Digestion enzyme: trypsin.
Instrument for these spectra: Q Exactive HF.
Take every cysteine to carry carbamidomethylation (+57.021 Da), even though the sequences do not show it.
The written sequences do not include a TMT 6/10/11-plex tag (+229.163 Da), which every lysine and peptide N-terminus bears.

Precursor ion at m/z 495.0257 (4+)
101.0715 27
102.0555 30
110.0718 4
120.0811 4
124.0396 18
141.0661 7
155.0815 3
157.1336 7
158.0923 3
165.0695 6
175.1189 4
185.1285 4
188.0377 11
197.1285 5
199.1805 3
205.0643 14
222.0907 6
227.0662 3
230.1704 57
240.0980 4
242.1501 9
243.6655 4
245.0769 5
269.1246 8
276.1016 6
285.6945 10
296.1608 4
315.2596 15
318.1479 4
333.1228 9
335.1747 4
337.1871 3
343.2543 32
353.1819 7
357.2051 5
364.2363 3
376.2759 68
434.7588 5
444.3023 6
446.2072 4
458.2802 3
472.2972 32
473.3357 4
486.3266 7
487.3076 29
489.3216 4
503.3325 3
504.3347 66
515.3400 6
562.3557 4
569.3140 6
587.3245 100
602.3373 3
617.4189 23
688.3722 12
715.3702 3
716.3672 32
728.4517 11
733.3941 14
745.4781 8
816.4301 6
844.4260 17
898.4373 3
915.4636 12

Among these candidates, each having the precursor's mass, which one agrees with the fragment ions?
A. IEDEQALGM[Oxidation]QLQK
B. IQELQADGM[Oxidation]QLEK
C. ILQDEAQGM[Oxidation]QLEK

It is A, IEDEQALGM[Oxidation]QLQK.

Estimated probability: 0.99
Annotated peaks: 101.0715: imm Q | 102.0555: imm E | 157.1336: int AL-CO | 185.1285: int AL | 205.0643: int GM[Oxidation] | 227.0662: int ED-H2O | 230.1704: intact tag | 242.1501: int QL | 245.0769: int ED | 276.1016: int M[Oxidation]Q | 315.2596: a1 | 318.1479: int LGM[Oxidation] | 333.1228: int GM[Oxidation]Q | 343.2543: b1 | 376.2759: y1 | 444.3023: a2 | 446.2072: int LGM[Oxidation]Q | 472.2972: b2 | 486.3266: y2-H2O | 487.3076: y2-NH3 | 504.3347: y2 | 569.3140: b3-H2O | 587.3245: b3 | 617.4189: y3 | 688.3722: a4 | 716.3672: b4 | 728.4517: y4-NH3 | 745.4781: y4 | 816.4301: a5 | 844.4260: b5 | 898.4373: b6-NH3 | 915.4636: b6